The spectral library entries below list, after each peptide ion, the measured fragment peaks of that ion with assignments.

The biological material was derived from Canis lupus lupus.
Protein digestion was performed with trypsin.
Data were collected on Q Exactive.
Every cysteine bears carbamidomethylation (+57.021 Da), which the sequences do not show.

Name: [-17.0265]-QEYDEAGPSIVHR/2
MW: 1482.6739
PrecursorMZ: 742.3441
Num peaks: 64
110.0713 2 imm H
127.0865 2 GP-CO internal
129.1021 2
136.0751 39 imm Y
147.1125 1
155.0813 2 GP internal
175.1183 21 y1
185.0549 2
217.0803 3 DE-CO internal
233.0908 2
241.0808 3 b2
245.0757 27 DE internal
251.1012 3 YD-CO internal
279.0963 25 YD internal
295.1503 2 y2-NH3
312.1764 22 y2
316.1124 8 DEA internal
354.7100 8 y6 2+
355.2061 1
373.1349 2 DEAG internal
376.1494 5 a3
383.2205 7 y7 2+
386.1337 2 b3-H2O
390.1290 5 EYD-H2O internal
404.1433 13 b3
408.1384 18 EYD internal
411.2442 24 y3
418.7382 6 y8 2+
440.2614 3
455.1540 2
473.1652 9
474.2539 9 y9-H2O 2+
479.1751 3 YDEA internal
483.2603 4 y9 2+
491.1771 3 a4
501.1593 4 b4-H2O
519.1706 36 b4
524.3278 6 y4
540.7742 4 y10 2+
611.3608 6 y5
612.1930 2
620.2188 3 a5
622.3057 4 y11 2+
630.2026 5 b5-H2O
648.2125 13 b5
664.8361 4
673.2554 2
690.4060 2 y6-H2O
691.3901 2 y6-NH3
701.2405 4 b6-H2O
708.4124 48 y6
719.2490 6 b6
724.3356 2
733.3360 5 precursor-H2O 2+
747.4260 2 y7-H2O
748.4089 5 y7-NH3
765.4337 100 y7
776.2714 4 b7
819.4483 2 y8-NH3
836.4703 58 y8
947.5042 4 y9-H2O
965.5134 13 y9
1080.5400 11 y10
1309.5619 1 b12
Confidence: almost certain, 99%